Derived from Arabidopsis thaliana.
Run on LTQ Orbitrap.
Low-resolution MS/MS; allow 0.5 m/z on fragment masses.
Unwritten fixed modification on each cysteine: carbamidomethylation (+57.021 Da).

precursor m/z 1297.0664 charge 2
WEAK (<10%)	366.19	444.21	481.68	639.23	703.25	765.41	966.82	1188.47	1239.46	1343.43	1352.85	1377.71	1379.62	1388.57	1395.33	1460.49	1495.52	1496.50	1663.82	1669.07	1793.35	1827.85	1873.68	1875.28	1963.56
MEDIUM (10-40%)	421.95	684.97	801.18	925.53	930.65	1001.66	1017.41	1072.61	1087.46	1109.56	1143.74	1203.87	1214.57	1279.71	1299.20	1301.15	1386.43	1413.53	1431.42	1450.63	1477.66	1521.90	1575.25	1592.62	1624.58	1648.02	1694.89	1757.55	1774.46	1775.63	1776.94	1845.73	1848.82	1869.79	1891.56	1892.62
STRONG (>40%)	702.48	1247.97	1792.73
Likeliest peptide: unidentified